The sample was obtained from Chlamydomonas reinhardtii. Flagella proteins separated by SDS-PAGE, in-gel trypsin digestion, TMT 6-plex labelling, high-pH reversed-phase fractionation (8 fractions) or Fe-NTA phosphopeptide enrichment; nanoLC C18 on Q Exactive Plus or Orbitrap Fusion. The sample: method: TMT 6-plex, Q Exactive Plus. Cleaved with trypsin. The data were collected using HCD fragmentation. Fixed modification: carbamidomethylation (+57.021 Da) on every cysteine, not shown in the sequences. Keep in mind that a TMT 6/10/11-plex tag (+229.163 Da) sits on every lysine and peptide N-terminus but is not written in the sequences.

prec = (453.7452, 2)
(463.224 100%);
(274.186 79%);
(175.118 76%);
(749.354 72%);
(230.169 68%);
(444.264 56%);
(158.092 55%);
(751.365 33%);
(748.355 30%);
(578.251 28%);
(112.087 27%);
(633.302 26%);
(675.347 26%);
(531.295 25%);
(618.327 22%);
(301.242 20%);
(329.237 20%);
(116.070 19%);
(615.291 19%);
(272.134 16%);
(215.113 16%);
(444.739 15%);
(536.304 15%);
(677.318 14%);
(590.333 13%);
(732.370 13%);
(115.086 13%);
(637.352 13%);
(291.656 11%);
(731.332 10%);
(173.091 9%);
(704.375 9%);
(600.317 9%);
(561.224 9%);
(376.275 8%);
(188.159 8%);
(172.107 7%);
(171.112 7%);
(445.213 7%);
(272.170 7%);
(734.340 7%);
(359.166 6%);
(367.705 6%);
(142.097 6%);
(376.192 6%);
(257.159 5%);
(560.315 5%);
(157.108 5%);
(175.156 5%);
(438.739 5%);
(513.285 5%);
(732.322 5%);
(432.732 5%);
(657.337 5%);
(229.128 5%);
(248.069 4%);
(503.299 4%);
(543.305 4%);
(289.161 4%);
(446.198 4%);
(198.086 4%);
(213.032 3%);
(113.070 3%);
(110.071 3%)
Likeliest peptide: VDSSGGR (firm)
Calculated mass: 905.4769 Da
Explained intensity: 58%
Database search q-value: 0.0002
Protein: Ion transport domain-containing protein (CHLRE_07g334300v5, A0A2K3DK55)
Precursor neutral mass: 905.476 Da
Residues the ladder does not order: none
Labelled peaks:
y1 175.118
y3 289.161
y4 376.192
y5 463.224
y6 578.251
b1 329.237
b2 444.264
b3 531.295
b4 618.327
b5 675.347
b6 732.370
y1-H2O 157.108
y1-NH3 158.092
y2-NH3 215.113
y3-NH3 272.134
y4-NH3 359.166
y5-H2O 445.213
y5-NH3 446.198
y6-NH3 561.224
b3-H2O 513.285
b4-H2O 600.317
b5-H2O 657.337
a1 301.242
a3 503.299
a4 590.333
a6 704.375
parent-H2O^2 444.739
Imm-R-NH3 112.087
tag ion 230.169